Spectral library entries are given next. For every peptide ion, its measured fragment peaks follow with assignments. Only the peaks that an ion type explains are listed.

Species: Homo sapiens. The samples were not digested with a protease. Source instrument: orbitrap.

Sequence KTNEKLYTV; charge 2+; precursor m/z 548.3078
84.045 8 imm(E-H2O)
84.082 100 imm(K-NH3)
86.097 28 imm(L/I)
87.056 6 imm(N)
101.108 9 a1
102.056 5 imm(E)
118.087 13 y1
136.076 37 imm(Y)
201.124 10 y2-H2O
213.125 4 b2-NH3
219.134 51 y2
230.150 5 b2
237.124 5 b4++
345.141 4 internal TNE
473.238 9 b4
485.274 6 internal NEKL
601.329 10 b5
696.406 12 b6-H2O
697.397 6 b6-NH3
714.413 9 b6
859.462 5 b7-H2O
866.461 4 y7
877.490 22 b7
950.535 23 a8
960.517 24 b8-H2O
967.504 14 y8
978.519 13 b8
Certainty: 0.99

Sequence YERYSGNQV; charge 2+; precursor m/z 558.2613
84.044 15 imm(E-H2O)
87.056 8 imm(N)
101.071 22 imm(Q)
102.056 5 imm(E)
118.087 11 y1
136.076 61 imm(Y)
228.135 11 y2-H2O
229.119 18 y2-NH3
246.144 3 y2
265.119 12 a2
293.113 8 b2
426.688 3 b7-H2O++
449.213 10 b3
549.749 3 precursor-NH3++
612.276 3 b4
671.312 6 a5
699.312 11 b5
756.330 33 b6
806.377 3 y7-NH3
823.401 3 y7
842.379 7 a7
853.341 20 b7-NH3
870.371 100 b7
981.405 8 b8-NH3
998.430 30 b8
Certainty: 0.99